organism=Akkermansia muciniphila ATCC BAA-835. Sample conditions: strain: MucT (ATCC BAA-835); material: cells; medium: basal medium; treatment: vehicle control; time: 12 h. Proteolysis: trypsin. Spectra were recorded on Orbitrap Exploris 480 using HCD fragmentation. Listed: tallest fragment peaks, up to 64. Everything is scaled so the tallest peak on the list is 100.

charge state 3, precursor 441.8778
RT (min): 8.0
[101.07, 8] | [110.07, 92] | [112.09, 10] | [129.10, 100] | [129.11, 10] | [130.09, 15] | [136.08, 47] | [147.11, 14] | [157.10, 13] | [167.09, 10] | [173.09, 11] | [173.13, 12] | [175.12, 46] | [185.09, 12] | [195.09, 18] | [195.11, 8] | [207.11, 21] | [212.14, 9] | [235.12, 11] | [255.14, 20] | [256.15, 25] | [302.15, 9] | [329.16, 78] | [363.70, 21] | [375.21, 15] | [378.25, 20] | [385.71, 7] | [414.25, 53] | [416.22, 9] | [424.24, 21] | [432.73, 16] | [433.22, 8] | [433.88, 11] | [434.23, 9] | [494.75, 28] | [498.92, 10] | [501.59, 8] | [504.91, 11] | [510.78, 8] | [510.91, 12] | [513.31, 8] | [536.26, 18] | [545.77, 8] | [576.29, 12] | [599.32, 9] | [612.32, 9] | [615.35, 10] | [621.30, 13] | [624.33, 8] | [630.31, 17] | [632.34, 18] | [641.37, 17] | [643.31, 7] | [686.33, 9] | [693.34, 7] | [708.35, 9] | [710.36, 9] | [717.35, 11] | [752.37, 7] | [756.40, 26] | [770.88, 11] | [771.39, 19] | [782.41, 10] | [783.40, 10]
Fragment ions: {"175.12": "y1+", "632.34": "y5+", "416.22": "y7++", "536.26": "y9-H2O++", "207.11": "a2+", "101.07": "imm(Q)", "112.09": "imm(R-NH3)", "129.11": "imm(R)", "136.08": "imm(Y)"}
Best candidate: AYEEAQEEKAR
How sure: 90%
Formula: C55H86N16O22
Matched intensity: 16%
Bond coverage: 3 of 10
Species: Akkermansia muciniphila
Precursor neutral mass: 1322.612 Da